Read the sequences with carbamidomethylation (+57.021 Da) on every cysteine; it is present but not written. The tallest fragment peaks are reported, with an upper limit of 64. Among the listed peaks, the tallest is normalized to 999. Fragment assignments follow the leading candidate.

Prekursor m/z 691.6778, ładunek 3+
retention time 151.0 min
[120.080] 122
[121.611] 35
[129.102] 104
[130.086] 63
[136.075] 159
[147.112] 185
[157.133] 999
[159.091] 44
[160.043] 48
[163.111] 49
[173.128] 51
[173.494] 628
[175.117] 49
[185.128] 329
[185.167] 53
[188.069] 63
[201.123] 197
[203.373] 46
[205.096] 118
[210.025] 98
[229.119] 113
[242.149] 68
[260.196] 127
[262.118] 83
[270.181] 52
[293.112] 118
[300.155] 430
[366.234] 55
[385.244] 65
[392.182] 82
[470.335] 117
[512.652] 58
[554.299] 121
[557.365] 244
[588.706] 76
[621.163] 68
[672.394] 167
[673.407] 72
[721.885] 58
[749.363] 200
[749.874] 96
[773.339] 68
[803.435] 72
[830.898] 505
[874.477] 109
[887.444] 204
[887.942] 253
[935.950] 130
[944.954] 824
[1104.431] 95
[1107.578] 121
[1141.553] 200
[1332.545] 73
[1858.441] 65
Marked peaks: y1-H2O (129.102) | y1-NH3 (130.086) | Y immonium (136.075) | y1 (147.112) | a2 (157.133) | b2 (185.128) | internal-ID-CO (201.123) | internal-ID (229.119) | y2 (260.196) | y5-H2O^2 (270.181) | b3 (300.155) | internal-DIY (392.182) | y4 (470.335) | y5 (557.365) | y6 (672.394) | y14^2 (749.363) | y7 (803.435) | y15^2 (830.898) | y8 (874.477) | y16^2 (887.444) | y16^2 iso1 (887.942) | y17-H2O^2 (935.950) | y17^2 (944.954)
Top candidate: AIDIYEQVGTSAMDSPLLK and a sodium ion in place of a proton (+21.982 Da), position not fixed by the fragments
Conf.: strong, 90%
Other possibilities: none
Protein: Alpha-soluble NSF attachment protein (Napa, Q9DB05); Residues: 181-199; Species: Mus musculus; Measured neutral mass: 2072.012 Da

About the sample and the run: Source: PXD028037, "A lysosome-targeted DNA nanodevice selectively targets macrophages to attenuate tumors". Biological source: Mus musculus. The protease here was trypsin. Data were collected with HCD fragmentation on Orbitrap Fusion Lumos.